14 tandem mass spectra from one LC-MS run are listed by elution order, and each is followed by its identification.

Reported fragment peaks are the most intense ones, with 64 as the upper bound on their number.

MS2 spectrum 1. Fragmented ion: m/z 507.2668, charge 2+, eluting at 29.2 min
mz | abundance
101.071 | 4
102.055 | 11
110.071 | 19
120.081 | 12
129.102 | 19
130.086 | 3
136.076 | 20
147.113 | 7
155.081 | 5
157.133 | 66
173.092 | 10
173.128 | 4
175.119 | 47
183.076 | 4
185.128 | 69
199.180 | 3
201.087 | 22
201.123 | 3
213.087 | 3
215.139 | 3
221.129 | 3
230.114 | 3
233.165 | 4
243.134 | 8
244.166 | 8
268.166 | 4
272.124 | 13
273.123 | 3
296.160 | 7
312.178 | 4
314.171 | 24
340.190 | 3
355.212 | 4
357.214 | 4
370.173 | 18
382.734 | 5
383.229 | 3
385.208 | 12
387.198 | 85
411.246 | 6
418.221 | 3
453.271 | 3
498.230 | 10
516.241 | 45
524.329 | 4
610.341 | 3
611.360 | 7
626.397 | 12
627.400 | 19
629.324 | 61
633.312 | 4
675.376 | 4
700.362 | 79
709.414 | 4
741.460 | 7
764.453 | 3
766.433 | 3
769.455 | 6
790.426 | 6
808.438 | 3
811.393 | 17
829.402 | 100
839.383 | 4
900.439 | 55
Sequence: LAEALEPDR
Confidence: 99%
PTMs: none
Theoretical neutral mass: 1012.5189 Da
Precursor error: +0.1 ppm
Ions assigned: 829.402 -> y7 | 387.198 -> y3 | 700.362 -> y6 | 185.128 -> b2 | 157.133 -> a2 | 629.324 -> y5 | 900.439 -> y8 | 175.119 -> y1 | 516.241 -> y4 | 314.171 -> b3 | 201.087 -> internal AE | 370.173 -> y3-NH3 | 811.393 -> y7-H2O | 272.124 -> internal AEA | 385.208 -> b4 | 102.055 -> immonium E | 498.230 -> y4-H2O | 173.092 -> internal AE-CO | 243.134 -> internal LE | 296.160 -> b3-H2O | 357.214 -> a4 | 183.076 -> internal AE-H2O | 213.087 -> internal PD | 215.139 -> internal LE-CO

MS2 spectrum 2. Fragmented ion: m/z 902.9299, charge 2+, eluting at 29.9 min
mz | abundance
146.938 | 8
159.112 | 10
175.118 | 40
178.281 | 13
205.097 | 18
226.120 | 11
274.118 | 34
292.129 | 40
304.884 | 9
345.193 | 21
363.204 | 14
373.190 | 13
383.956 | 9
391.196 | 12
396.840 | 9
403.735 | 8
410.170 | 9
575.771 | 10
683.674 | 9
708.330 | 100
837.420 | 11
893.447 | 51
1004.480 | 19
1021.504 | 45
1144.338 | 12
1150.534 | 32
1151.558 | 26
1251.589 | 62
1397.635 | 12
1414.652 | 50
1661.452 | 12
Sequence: FGSVYTEQGKPTGYDR
Confidence: 99%
PTMs: none
Theoretical neutral mass: 1803.8428 Da
Precursor error: +1.4 ppm
Ions assigned: 708.330 -> y6 | 1251.589 -> y11 | 893.447 -> y8 | 1414.652 -> y12 | 1021.504 -> y9 | 175.118 -> y1 | 292.129 -> b3 | 274.118 -> b3-H2O | 1150.534 -> y10 | 1004.480 -> y9-NH3 | 205.097 -> b2 | 363.204 -> a4 | 373.190 -> b4-H2O | 1397.635 -> y12-NH3 | 391.196 -> b4 | 575.771 -> y10++

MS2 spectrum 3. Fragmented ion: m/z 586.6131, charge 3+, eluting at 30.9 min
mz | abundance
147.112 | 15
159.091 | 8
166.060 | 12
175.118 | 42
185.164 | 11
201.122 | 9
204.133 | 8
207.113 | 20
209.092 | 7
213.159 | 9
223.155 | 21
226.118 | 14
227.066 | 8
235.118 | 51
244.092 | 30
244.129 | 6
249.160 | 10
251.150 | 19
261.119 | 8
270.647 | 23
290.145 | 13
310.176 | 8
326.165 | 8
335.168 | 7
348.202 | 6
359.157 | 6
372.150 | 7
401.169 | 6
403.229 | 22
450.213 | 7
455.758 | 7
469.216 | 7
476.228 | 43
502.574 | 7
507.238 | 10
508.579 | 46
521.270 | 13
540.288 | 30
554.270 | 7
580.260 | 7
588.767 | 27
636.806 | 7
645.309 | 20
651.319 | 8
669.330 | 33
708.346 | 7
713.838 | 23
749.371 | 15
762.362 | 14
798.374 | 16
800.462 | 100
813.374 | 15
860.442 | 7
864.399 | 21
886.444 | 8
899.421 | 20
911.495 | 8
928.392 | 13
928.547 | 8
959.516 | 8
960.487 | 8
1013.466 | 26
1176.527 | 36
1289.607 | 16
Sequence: FSPHIYNTEEHIDR
Confidence: 99%
PTMs: none
Theoretical neutral mass: 1756.8169 Da
Precursor error: +0.3 ppm
Ions assigned: 235.118 -> internal PH | 508.579 -> y12+++ | 476.228 -> y11+++ | 175.118 -> y1 | 1176.527 -> y9 | 669.330 -> y5 | 540.288 -> y4 | 588.767 -> y9++ | 1013.466 -> y8 | 713.838 -> y11++ | 270.647 -> y4++ | 403.229 -> y3 | 223.155 -> internal HI-CO | 645.309 -> y10++ | 207.113 -> a2 | 899.421 -> y7 | 251.150 -> internal HI | 798.374 -> y6 | 1289.607 -> y10 | 762.362 -> y12++ | 290.145 -> y2 | 507.238 -> y8++ | 651.319 -> y5-H2O | 326.165 -> y5-H2O++ | 469.216 -> b4 | 335.168 -> y5++ | 450.213 -> y7++ | 348.202 -> internal PHI

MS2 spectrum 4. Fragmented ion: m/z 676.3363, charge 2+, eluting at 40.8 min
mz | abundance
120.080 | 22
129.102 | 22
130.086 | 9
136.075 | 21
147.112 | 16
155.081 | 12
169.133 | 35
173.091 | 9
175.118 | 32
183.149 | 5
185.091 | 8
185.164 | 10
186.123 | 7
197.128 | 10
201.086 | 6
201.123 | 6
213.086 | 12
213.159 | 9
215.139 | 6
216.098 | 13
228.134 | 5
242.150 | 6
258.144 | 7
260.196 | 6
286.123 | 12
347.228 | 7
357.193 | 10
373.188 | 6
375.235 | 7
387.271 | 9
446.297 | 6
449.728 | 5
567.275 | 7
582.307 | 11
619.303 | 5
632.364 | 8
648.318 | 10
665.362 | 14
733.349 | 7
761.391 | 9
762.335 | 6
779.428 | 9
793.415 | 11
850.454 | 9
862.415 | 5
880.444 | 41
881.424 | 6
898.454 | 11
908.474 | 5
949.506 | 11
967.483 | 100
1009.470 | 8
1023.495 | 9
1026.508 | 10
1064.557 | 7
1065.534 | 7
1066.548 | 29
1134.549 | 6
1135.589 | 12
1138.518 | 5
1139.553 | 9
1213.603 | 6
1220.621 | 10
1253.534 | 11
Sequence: MGPVSSQYDVLR
Confidence: 99%
PTMs: none
Theoretical neutral mass: 1350.6602 Da
Precursor error: -1.6 ppm
Ions assigned: 967.483 -> y8 | 880.444 -> y7 | 175.118 -> y1 | 1066.548 -> y9 | 136.075 -> immonium Y | 665.362 -> y5 | 286.123 -> b3 | 793.415 -> y6 | 582.307 -> y10++ | 1220.621 -> y11 | 387.271 -> y3

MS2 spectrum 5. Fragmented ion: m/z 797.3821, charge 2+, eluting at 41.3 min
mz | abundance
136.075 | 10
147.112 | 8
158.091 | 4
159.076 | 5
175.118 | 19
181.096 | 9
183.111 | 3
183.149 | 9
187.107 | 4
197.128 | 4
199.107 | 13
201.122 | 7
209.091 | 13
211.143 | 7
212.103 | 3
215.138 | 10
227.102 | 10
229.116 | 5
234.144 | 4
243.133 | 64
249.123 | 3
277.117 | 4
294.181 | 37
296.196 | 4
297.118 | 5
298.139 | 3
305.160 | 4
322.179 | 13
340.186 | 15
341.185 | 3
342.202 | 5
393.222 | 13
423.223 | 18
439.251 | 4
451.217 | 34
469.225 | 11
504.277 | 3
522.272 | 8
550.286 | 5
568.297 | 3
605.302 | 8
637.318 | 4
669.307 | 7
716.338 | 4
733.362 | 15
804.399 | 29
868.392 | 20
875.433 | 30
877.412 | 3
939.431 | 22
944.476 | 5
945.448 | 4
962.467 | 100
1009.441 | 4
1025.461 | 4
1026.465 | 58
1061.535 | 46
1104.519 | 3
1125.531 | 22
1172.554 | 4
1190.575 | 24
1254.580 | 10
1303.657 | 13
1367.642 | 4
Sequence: EPLEVSAAQM(+15.99)EAFR
Confidence: 99%
PTMs: oxidation on M10
Theoretical neutral mass: 1592.7505 Da
Precursor error: -0.5 ppm
Ions assigned: 962.467 -> y9-CH4SO | 1026.465 -> y9 | 1061.535 -> y10-CH4SO | 451.217 -> b4-H2O | 875.433 -> y8-CH4SO | 804.399 -> y7-CH4SO | 1190.575 -> y11-CH4SO | 939.431 -> y8 | 1125.531 -> y10 | 868.392 -> y7 | 175.118 -> y1 | 340.186 -> b3 | 733.362 -> y6-CH4SO | 1303.657 -> y12-CH4SO | 199.107 -> a2 | 393.222 -> y3 | 322.179 -> b3-H2O | 209.091 -> b2-H2O | 469.225 -> b4 | 227.102 -> b2 | 1254.580 -> y11 | 522.272 -> y4 | 605.302 -> y5-CH4SO | 669.307 -> y5 | 342.202 -> internal LEV | 550.286 -> b5-H2O | 305.160 -> y2-NH3 | 439.251 -> internal PLEV | 637.318 -> b6-H2O | 158.091 -> y1-NH3 | 1367.642 -> y12 | 1009.441 -> y9-NH3 | 568.297 -> b5

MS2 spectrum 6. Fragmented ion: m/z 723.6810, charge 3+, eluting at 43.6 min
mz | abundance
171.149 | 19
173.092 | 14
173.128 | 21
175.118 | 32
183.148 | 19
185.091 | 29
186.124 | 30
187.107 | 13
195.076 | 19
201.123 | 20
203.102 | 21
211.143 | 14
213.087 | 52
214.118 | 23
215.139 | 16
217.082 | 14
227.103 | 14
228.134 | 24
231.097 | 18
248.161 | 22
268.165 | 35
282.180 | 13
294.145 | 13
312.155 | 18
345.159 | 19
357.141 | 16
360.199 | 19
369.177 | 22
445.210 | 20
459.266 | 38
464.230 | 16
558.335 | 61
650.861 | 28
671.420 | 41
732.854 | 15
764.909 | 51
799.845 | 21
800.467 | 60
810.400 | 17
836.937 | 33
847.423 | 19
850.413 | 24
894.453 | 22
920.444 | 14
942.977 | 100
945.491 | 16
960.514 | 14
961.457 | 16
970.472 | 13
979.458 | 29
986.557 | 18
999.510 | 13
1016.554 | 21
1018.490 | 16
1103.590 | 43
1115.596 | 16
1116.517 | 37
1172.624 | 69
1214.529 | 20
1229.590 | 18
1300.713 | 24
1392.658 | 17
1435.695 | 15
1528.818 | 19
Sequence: ETVGYGVAYLHEGLSDTETK
Confidence: 90%
PTMs: none
Theoretical neutral mass: 2168.0273 Da
Precursor error: -2.8 ppm
Ions assigned: 213.087 -> b2-H2O | 1116.517 -> y10 | 979.458 -> y9 | 228.134 -> internal GVA | 850.413 -> y8 | 369.177 -> b4-H2O | 248.161 -> y2 | 203.102 -> a2 | 1229.590 -> y11 | 312.155 -> b3-H2O | 231.097 -> b2 | 810.400 -> y15++ | 1392.658 -> y12 | 961.457 -> b18++ | 920.444 -> y17++

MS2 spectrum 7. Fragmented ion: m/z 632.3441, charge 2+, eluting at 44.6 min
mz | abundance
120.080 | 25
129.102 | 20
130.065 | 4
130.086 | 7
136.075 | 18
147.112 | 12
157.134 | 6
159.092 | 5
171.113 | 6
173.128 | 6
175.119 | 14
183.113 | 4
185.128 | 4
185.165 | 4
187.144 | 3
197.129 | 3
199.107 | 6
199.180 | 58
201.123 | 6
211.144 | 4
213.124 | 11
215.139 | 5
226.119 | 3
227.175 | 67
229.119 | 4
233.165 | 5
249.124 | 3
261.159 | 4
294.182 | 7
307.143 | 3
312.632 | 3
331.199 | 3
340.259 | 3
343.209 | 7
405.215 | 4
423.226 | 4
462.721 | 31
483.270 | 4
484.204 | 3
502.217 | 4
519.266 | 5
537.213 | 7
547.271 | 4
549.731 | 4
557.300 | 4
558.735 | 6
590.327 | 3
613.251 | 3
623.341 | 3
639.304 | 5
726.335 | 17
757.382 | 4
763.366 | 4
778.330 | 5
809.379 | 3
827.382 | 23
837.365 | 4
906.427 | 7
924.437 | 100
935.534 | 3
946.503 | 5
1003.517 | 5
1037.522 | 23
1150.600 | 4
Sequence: LLLPTSSEEFK
Confidence: 99%
PTMs: none
Theoretical neutral mass: 1262.6758 Da
Precursor error: -1.7 ppm
Ions assigned: 924.437 -> y8 | 227.175 -> b2 | 199.180 -> a2 | 462.721 -> y8++ | 120.080 -> immonium F | 827.382 -> y7 | 1037.522 -> y9 | 129.102 -> y1-H2O | 726.335 -> y6 | 147.112 -> y1 | 294.182 -> y2 | 906.427 -> y8-H2O | 130.086 -> y1-NH3 | 199.107 -> internal PT | 171.113 -> internal PT-CO | 639.304 -> y5 | 519.266 -> y9++ | 423.226 -> y3 | 502.217 -> internal PTSSE | 1150.600 -> y10 | 211.144 -> internal LP | 405.215 -> y3-H2O | 809.379 -> y7-H2O | 623.341 -> prec-H2O++ | 340.259 -> b3

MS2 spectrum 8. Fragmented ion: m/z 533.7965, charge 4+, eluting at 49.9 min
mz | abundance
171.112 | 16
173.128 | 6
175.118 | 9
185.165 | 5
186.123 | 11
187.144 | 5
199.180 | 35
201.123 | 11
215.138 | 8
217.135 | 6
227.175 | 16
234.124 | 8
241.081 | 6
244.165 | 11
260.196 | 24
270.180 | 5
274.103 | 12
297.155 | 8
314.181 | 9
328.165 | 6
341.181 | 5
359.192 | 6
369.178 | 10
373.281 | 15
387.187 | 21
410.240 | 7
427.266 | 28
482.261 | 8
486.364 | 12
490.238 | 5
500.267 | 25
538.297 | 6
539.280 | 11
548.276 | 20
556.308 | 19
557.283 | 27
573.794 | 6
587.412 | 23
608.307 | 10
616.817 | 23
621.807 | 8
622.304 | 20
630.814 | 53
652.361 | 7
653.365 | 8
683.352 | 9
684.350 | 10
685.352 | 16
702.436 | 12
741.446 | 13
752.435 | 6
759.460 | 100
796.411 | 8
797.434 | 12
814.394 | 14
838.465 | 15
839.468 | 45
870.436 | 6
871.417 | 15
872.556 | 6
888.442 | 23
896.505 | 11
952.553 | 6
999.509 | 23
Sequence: KGQLEEEGKDFLGNTLIIK
Confidence: 99%
PTMs: none
Theoretical neutral mass: 2131.1525 Da
Precursor error: +2.1 ppm
Ions assigned: 427.266 -> b4 | 260.196 -> y2 | 999.509 -> b9 | 587.412 -> y5 | 622.304 -> b11-H2O++ | 556.308 -> b5 | 685.352 -> b6 | 373.281 -> y3 | 871.417 -> b8 | 814.394 -> b7 | 741.446 -> y7-NH3 | 486.364 -> y4 | 186.123 -> b2 | 539.280 -> b5-NH3 | 314.181 -> b3 | 297.155 -> b3-NH3 | 410.240 -> b4-NH3 | 538.297 -> b5-H2O | 187.144 -> y3++

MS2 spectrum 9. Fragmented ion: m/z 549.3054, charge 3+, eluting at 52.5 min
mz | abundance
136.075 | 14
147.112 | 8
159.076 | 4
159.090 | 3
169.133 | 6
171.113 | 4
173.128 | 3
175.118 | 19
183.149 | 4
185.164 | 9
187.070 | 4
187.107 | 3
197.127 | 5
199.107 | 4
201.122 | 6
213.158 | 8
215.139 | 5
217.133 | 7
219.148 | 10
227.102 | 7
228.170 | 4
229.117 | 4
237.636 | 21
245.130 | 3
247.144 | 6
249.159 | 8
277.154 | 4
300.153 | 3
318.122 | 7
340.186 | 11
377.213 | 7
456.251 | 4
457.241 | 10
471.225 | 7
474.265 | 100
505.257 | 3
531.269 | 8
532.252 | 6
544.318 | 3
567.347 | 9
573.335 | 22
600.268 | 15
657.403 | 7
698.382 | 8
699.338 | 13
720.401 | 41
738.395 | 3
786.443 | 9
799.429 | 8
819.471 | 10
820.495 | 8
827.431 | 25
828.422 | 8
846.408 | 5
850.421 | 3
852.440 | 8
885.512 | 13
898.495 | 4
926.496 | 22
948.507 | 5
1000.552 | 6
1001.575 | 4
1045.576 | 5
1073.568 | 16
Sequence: KVPELMEVFVPTTR
Confidence: 99%
PTMs: none
Theoretical neutral mass: 1644.8909 Da
Precursor error: +2.1 ppm
Ions assigned: 474.265 -> y4 | 720.401 -> y6 | 827.431 -> b7 | 573.335 -> y5 | 926.496 -> b8 | 237.636 -> y4++ | 175.118 -> y1 | 1073.568 -> b9 | 600.268 -> internal PELME | 699.338 -> internal PELMEV | 340.186 -> internal PEL | 819.471 -> y7 | 457.241 -> y4-NH3 | 219.148 -> internal VF-CO | 567.347 -> b5 | 799.429 -> a7 | 698.382 -> b6 | 531.269 -> y9-H2O++ | 471.225 -> internal PELM | 377.213 -> y3 | 227.102 -> internal PE | 247.144 -> internal VF | 201.122 -> internal EV-CO | 169.133 -> internal VP-CO | 948.507 -> y8 | 1045.576 -> a9 | 197.127 -> internal VP | 229.117 -> internal EV | 456.251 -> y4-H2O | 228.170 -> b2 | 199.107 -> internal PT | 171.113 -> internal PT-CO | 245.130 -> internal LM | 300.153 -> internal PTT

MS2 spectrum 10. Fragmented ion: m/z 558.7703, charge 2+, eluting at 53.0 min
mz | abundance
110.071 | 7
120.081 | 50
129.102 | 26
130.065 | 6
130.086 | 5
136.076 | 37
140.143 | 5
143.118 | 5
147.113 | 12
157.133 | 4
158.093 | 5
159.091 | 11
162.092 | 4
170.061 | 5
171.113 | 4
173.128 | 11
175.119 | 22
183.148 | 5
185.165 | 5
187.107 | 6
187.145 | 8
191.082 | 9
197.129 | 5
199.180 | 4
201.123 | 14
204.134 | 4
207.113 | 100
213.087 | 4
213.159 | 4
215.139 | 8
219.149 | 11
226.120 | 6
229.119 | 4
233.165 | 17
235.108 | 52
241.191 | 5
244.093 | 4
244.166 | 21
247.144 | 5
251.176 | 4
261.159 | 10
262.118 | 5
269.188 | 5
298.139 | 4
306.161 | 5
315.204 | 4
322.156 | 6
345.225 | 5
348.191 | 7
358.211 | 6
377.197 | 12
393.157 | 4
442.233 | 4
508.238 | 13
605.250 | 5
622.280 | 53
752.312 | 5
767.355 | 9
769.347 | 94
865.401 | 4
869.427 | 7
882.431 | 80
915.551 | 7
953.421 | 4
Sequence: SFLFNMAMR
Confidence: 99%
PTMs: none
Theoretical neutral mass: 1115.5256 Da
Precursor error: +0.4 ppm
Ions assigned: 207.113 -> a2 | 769.347 -> y6 | 882.431 -> y7 | 622.280 -> y5 | 235.108 -> b2 | 120.081 -> immonium F | 175.119 -> y1 | 233.165 -> internal FL-CO | 508.238 -> y4 | 377.197 -> y3 | 261.159 -> internal FL | 348.191 -> b3 | 306.161 -> y2 | 262.118 -> internal FN | 158.093 -> y1-NH3 | 605.250 -> y5-NH3 | 393.157 -> internal FNM | 865.401 -> y7-NH3

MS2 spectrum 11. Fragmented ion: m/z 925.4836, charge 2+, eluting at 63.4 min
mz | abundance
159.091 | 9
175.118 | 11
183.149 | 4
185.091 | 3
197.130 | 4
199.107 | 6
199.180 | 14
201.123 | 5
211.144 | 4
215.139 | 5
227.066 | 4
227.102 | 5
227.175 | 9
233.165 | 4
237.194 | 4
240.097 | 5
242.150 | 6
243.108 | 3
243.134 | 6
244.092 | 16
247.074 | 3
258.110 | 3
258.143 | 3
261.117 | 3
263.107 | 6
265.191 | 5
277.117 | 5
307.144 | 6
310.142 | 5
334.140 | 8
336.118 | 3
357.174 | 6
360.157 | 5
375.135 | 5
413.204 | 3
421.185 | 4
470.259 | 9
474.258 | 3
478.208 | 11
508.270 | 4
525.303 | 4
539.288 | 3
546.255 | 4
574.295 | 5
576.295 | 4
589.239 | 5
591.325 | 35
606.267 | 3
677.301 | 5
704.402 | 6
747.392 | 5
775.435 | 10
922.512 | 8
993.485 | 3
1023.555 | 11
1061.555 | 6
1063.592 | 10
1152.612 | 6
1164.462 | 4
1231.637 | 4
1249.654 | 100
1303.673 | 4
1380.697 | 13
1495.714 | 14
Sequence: LLQDMPETFAIPTAFR
Confidence: 99%
PTMs: none
Theoretical neutral mass: 1848.9444 Da
Precursor error: +4.5 ppm
Ions assigned: 1249.654 -> y11 | 591.325 -> y5 | 244.092 -> internal QD | 1495.714 -> y13 | 199.180 -> a2 | 1380.697 -> y12 | 1023.555 -> y9 | 175.118 -> y1 | 775.435 -> y7 | 470.259 -> b4 | 227.175 -> b2 | 922.512 -> y8 | 704.402 -> y6 | 357.174 -> internal LQD | 199.107 -> internal PT | 1152.612 -> y10 | 242.150 -> internal LQ | 574.295 -> y5-NH3 | 375.135 -> internal QDM | 227.102 -> internal PE | 183.149 -> internal IP-CO | 1231.637 -> y11-H2O | 211.144 -> internal IP | 546.255 -> internal PETFA | 247.074 -> internal DM

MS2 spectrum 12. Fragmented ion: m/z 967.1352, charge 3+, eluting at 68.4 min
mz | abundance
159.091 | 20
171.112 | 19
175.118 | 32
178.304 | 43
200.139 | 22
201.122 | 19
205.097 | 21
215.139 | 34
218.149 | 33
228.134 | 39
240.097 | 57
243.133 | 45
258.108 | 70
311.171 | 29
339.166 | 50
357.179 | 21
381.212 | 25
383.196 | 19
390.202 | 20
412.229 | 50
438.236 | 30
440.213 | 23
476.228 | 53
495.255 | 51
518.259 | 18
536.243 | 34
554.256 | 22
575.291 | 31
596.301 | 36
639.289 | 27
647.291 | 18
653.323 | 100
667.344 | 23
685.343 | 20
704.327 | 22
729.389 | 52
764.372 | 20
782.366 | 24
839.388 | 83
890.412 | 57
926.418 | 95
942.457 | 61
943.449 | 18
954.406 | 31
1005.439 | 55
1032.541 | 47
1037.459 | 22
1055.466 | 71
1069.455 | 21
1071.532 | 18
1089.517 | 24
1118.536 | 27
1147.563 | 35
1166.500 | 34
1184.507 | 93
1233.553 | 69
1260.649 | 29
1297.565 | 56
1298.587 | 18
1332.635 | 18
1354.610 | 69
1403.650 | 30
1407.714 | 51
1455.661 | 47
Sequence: EQVQSLGAEFLEITGIEESGEGTGGYAK
Confidence: 99%
PTMs: none
Theoretical neutral mass: 2898.3771 Da
Precursor error: +2.3 ppm
Ions assigned: 653.323 -> y7 | 926.418 -> y10 | 1184.507 -> y12 | 839.388 -> y9 | 1055.466 -> y11 | 258.108 -> b2 | 1354.610 -> y14 | 942.457 -> b9 | 240.097 -> b2-H2O | 495.255 -> y5 | 339.166 -> b3-H2O | 1455.661 -> y15 | 243.133 -> internal LE | 228.134 -> internal QV | 596.301 -> y6 | 1166.500 -> y12-H2O | 215.139 -> internal IT | 218.149 -> y2 | 438.236 -> y4 | 381.212 -> y3 | 782.366 -> y8 | 1089.517 -> b10 | 667.344 -> b6-H2O | 200.139 -> y2-H2O | 1037.459 -> y11-H2O | 554.256 -> b5-H2O | 357.179 -> b3 | 685.343 -> b6 | 390.202 -> internal EFL | 201.122 -> y2-NH3 | 171.112 -> internal LG

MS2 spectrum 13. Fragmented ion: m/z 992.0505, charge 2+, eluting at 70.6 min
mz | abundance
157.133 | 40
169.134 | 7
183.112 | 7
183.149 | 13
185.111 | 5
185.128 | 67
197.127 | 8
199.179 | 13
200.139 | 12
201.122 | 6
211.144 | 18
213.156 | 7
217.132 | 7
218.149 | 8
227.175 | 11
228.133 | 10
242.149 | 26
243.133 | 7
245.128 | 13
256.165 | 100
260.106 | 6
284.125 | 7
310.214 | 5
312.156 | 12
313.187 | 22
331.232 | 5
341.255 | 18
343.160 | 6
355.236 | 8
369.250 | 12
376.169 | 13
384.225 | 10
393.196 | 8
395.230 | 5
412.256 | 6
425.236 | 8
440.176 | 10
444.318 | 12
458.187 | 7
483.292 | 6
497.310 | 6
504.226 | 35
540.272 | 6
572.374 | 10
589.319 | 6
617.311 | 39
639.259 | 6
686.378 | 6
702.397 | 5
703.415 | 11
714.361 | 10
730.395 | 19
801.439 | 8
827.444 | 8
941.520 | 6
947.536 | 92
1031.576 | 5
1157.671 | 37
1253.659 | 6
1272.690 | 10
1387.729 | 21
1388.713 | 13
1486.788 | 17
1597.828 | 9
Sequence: ALAIQVDDPIPFMQLLAK
Confidence: 99%
PTMs: none
Theoretical neutral mass: 1982.0911 Da
Precursor error: -2.3 ppm
Ions assigned: 256.165 -> b3 | 947.536 -> y8 | 185.128 -> b2 | 157.133 -> a2 | 617.311 -> internal PFMQL | 1157.671 -> y10 | 504.226 -> internal PFMQ | 242.149 -> internal IQ | 313.187 -> internal AIQ | 1387.729 -> y12 | 730.395 -> internal PFMQLL | 211.144 -> internal PI | 341.255 -> a4 | 1486.788 -> y13 | 376.169 -> internal PFM | 245.128 -> internal PF | 199.179 -> internal LL-CO | 183.149 -> internal PI-CO | 444.318 -> y4 | 200.139 -> y2-H2O | 369.250 -> b4 | 703.415 -> y6 | 227.175 -> internal LL | 714.361 -> internal PIPFMQ | 1272.690 -> y11 | 228.133 -> internal QV | 572.374 -> y5 | 1597.828 -> y14-NH3 | 218.149 -> y2 | 217.132 -> internal PF-CO | 458.187 -> internal QVDD | 412.256 -> internal AIQV | 497.310 -> b5 | 260.106 -> internal MQ | 201.122 -> y2-NH3 | 343.160 -> internal QVD | 331.232 -> y3

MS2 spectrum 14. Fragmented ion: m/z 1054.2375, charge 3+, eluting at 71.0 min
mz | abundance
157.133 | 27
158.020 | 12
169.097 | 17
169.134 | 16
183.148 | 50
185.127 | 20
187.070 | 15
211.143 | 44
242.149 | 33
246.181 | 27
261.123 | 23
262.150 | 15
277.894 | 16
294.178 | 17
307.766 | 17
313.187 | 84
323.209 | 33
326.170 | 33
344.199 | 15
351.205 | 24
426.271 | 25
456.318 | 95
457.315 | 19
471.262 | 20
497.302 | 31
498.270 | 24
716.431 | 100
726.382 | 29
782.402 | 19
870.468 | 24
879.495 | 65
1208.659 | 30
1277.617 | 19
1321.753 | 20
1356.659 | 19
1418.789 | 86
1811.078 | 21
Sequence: AIQIAQSGTPGPVFVEFPIDTLYPYPLVK
Confidence: 90%
PTMs: none
Theoretical neutral mass: 3159.6896 Da
Precursor error: +0.3 ppm
Ions assigned: 716.431 -> y6 | 456.318 -> y4 | 1418.789 -> y12 | 313.187 -> b3 | 879.495 -> y7 | 183.148 -> internal PI-CO | 211.143 -> internal PI | 242.149 -> internal IQ | 326.170 -> internal PID | 497.302 -> b5 | 1208.659 -> y10 | 246.181 -> y2 | 157.133 -> a2 | 426.271 -> b4 | 498.270 -> internal PGPVF | 870.468 -> b9 | 351.205 -> internal PGPV | 261.123 -> internal YP | 185.127 -> b2 | 1321.753 -> y11 | 471.262 -> internal PYPL | 344.199 -> internal PVF

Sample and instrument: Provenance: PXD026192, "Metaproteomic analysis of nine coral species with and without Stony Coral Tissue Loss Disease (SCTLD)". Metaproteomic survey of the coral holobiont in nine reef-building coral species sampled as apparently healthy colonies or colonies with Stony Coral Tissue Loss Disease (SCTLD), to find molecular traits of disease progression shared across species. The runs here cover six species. Protease: trypsin. Tandem mass spectra were obtained on Orbitrap Fusion Lumos.